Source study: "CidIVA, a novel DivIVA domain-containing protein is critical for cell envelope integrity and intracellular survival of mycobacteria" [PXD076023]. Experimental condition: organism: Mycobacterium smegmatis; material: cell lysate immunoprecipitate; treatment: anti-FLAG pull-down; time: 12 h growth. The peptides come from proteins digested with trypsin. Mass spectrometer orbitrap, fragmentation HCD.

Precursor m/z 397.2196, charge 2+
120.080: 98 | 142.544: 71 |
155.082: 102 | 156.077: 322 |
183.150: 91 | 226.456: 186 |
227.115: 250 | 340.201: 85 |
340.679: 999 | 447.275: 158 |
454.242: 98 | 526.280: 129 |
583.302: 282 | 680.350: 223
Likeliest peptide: LPGWIAH [firm]
Modifications: none | Monoisotopic mass: 792.4283 Da | Error: -4.5 ppm | Backbone bonds with an ion: 6 of 6 | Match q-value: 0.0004 | Neutral mass: 792.425 Da | Cleavage: one end was not made by the enzyme | Stretches of unproven order: none
Matched peaks: {"155.082": "int(PG)", "156.077": "y1", "183.150": "a2", "227.115": "y2", "340.201": "y3", "340.679": "y6++", "454.242": "b4", "526.280": "y4", "583.302": "y5", "680.350": "y6"}